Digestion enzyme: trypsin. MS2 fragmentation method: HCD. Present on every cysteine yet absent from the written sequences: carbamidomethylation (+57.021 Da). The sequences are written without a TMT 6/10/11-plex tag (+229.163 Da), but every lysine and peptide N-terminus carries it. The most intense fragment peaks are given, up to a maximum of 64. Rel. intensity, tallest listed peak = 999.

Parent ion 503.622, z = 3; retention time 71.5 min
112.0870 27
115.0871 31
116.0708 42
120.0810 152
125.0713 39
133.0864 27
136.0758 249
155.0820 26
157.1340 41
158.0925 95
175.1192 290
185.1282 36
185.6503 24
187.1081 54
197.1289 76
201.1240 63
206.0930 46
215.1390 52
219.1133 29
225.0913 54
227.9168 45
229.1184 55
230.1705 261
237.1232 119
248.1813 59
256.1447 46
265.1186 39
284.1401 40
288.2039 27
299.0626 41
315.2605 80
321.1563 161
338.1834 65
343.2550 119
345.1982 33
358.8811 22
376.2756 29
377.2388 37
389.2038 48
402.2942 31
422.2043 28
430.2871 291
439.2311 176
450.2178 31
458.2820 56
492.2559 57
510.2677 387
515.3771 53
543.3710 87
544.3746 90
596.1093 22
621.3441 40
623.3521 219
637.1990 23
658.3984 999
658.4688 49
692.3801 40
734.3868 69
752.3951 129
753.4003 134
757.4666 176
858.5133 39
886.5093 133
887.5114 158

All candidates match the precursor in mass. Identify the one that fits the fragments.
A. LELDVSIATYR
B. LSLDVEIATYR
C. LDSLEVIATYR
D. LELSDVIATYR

The answer is LSLDVEIATYR, option B. A count of matched b and y ions gives 7 for A, 12 for B, 9 for C and 7 for D.

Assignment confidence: confident
Peaks accounted for: [(112.0870, "imm. R-NH3"), (136.0758, "imm. Y"), (157.1340, "internal-IA-CO"), (158.0925, "y1-NH3"), (175.1192, "y1"), (185.1282, "internal-IA"), (201.1240, "internal-SL"), (229.1184, "internal-LD"), (230.1705, "tag ion"), (237.1232, "internal-TY-CO"), (265.1186, "internal-TY"), (315.2605, "a1"), (321.1563, "y2-NH3"), (338.1834, "y2"), (343.2550, "b1"), (402.2942, "a2"), (422.2043, "y3-NH3"), (430.2871, "b2"), (439.2311, "y3"), (492.2559, "y4-H2O"), (510.2677, "y4"), (515.3771, "a3"), (543.3710, "b3"), (623.3521, "y5"), (658.3984, "b4"), (734.3868, "y6-H2O"), (752.3951, "y6"), (757.4666, "b5"), (858.5133, "a6"), (886.5093, "b6")]